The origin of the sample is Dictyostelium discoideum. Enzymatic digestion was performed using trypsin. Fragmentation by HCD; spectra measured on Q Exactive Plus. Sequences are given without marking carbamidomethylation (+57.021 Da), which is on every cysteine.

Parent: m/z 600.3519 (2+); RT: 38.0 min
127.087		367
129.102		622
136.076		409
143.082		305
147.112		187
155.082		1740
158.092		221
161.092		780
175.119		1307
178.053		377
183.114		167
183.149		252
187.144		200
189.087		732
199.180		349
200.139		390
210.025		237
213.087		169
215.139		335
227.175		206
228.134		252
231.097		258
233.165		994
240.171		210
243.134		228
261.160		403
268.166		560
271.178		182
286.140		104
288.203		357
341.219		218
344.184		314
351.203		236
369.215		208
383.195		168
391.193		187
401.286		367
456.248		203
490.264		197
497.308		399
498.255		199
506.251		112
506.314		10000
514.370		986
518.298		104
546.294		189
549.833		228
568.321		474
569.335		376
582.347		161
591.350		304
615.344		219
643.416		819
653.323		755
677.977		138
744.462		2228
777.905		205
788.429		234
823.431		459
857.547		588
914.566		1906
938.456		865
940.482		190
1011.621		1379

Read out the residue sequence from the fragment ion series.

Converting the precursor at m/z 600.3519 (2+) to neutral mass gives 1198.689 Da.

The y ions, taken from the C-terminus, build up from water plus a proton (19.018):
y1 175.119: +156.101 = R
y2 288.203: +113.084 = L/I
y3 401.286: +113.083 = L/I
y4 514.370: +113.084 = L/I
y5 643.416: +129.046 = E
y6 744.462: +101.046 = T
y7 857.547: +113.085 = L/I
y8 914.566: +57.019 = G
y9 1011.621: +97.055 = P
Step from the final y ion to the whole peptide (MH+): 188.08 = a gap that fits G + M, or S + T (order open)

The b-ion series, read from the N-terminus, with a start of 1.007 (one proton):
b2 189.087: +188.080 = a gap that fits G + M, or S + T (order open)
b3 286.140: +97.053 = P
b5 456.248: +170.108 = a gap that fits A + V, or G + L/I (order open)

That gives (188.080 Da)PGLTELLLR; these steps do not settle the rest. L is written for L/I.

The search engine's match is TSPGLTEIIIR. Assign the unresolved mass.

188.080 Da is TS, whose residues add up to 188.080.
The whole peptide comes to 1198.692 Da, against 1198.689 measured.

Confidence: very strong, 99%
Assigned peaks:
internal PG-CO 127.087
internal PG 155.082
y1-NH3 158.092
a2 161.092
y1 175.119
internal LT-CO 187.144
b2 189.087
internal II-CO 199.180
internal TE-H2O 213.087
internal LT 215.139
internal II 227.175
internal TE 231.097
internal EI 243.134
internal PGL 268.166
y2-NH3 271.178
b3 286.140
y2 288.203
internal LTE 344.184
internal PGLT 369.215
y3 401.286
b5 456.248
y9-H2O^2 497.308
internal PGLTE 498.255
y9^2 506.314
y4 514.370
y10^2 549.833
parent-H2O^2 591.350
y5 643.416
y6 744.462
y7 857.547
y8 914.566
y9 1011.621
Probably co-isolated: FLDGIYVSER, 2+, precursor 599.81. Ions: b2 261.160, y3 391.193, y4 490.264, b5 546.294, y5 653.323, y7 823.431, y8 938.456